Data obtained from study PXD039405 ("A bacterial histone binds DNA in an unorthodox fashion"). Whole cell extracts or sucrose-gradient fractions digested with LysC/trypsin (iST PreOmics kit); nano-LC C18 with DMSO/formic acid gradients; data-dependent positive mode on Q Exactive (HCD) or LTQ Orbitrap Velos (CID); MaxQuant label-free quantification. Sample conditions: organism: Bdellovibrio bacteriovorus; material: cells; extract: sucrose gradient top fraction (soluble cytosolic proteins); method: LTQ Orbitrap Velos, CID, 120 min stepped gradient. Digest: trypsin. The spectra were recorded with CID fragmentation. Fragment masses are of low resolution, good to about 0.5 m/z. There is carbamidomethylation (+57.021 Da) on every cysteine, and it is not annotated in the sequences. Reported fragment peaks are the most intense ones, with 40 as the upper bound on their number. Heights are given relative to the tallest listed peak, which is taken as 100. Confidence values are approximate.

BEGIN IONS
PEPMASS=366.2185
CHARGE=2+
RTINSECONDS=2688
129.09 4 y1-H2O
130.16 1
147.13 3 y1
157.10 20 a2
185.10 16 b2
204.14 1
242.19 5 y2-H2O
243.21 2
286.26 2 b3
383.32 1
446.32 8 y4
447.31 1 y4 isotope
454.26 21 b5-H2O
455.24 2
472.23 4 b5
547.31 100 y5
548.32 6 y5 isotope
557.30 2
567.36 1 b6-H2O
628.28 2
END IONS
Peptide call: AITADIK
Conf.: 98%
Not ruled out: nothing close
Elemental formula: C32H58N8O11
Monoisotopic mass: 730.4225 Da
Bonds covered: 4 of 6
Observed mass: 730.422 Da